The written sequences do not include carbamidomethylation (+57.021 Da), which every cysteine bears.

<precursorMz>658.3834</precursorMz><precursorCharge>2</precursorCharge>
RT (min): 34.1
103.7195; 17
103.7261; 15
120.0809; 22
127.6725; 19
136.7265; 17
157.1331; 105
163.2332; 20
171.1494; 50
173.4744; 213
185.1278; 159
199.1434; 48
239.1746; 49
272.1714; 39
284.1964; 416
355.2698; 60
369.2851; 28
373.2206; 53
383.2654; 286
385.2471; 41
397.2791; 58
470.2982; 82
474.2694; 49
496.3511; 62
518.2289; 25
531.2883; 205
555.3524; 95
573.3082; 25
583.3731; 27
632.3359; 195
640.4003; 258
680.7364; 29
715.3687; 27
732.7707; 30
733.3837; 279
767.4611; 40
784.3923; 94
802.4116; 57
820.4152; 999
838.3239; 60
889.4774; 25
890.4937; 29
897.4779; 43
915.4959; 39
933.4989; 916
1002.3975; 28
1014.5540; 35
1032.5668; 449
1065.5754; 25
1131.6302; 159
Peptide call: AIVVLSTTGTTPR [99%]
Mods: none; Formula: C57H102N16O19; Theoretical neutral mass: 1314.7507 Da; Error: +1.2 ppm; Measured neutral mass: 1314.752 Da; Residues whose order the peaks leave open: A1-I2, P12-R13
Peak identities:
272.17 → y2
373.22 → y3
474.27 → y4
531.29 → y5
632.34 → y6
733.38 → y7
820.42 → y8
933.50 → y9
1032.57 → y10
1131.63 → y11
185.13 → b2
284.20 → b3
383.27 → b4
496.35 → b5
715.37 → y7-H2O
802.41 → y8-H2O
915.50 → y9-H2O
1014.55 → y10-H2O
767.46 → b8-H2O
157.13 → a2
355.27 → a4
171.15 → internal VV-CO
199.14 → internal VV

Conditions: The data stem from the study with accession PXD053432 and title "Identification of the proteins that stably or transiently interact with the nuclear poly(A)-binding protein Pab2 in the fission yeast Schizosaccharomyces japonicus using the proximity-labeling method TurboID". organism=Schizosaccharomyces japonicus. The study asks which proteins stably or transiently associate with the nuclear poly(A)-binding protein Pab2 in fission yeast Schizosaccharomyces japonicus, as part of work on Pab2's role in centromeric heterochromatin. Biotinylated proteins from a strain expressing Pab2-TurboID were compared with those from the untagged parental strain. Experimental condition: material: vegetative cells; genotype: Pab2-TurboID fusion; treatment: bait: Pab2-TurboID proximity labeling; extract: streptavidin enrichment of biotinylated proteins. Peptides were produced with trypsin as the protease. These are HCD spectra acquired on Orbitrap Fusion.